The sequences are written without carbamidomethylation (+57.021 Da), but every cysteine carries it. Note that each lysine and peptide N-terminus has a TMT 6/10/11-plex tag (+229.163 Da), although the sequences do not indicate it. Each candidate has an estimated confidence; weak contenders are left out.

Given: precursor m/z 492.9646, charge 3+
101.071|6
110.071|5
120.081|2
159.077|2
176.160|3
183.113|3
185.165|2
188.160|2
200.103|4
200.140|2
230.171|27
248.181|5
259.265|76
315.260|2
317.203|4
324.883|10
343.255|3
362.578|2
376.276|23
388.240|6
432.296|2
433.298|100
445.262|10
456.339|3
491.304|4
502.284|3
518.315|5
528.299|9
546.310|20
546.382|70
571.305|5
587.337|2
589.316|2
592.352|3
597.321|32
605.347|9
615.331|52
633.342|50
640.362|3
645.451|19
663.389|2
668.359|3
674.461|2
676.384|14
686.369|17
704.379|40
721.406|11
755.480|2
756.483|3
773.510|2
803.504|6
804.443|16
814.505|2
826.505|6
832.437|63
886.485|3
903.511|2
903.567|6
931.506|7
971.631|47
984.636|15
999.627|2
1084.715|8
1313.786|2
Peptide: SAGTSAQVLGK
Certainty: firm, 99%
Molecular formula: C58[13C]8H115N15[15N]2O20
Calculated mass: 1475.8713 Da
Error: +0.4 ppm
Bonds covered: 10 of 10
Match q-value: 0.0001
Organism: Bacillus subtilis
Matched peaks: imm Q at 101.071; int(GT) at 159.077; int(AQ) at 200.103; tag ion at 230.171; b1 at 317.203; y1 at 376.276; b2 at 388.240; y2 at 433.298; b3 at 445.262; a4 at 518.315; b4-H2O at 528.299; b4 at 546.310; y3 at 546.382; a5 at 605.347; b5-H2O at 615.331; b5 at 633.342; y4 at 645.451; a6 at 676.384; b6-H2O at 686.369; b6 at 704.379; y5-NH3 at 756.483; y5 at 773.510; a7 at 804.443; b7 at 832.437; a8 at 903.511; b8 at 931.506

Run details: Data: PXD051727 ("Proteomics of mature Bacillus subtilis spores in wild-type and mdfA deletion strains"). The sample was prepared from Bacillus subtilis PY79. Conditions of this sample: strain: PY79; material: mature spores; extract: high pH reversed-phase peptide fraction; fraction: 5. Proteolysis: trypsin. Mass spectrometer used: Orbitrap Fusion.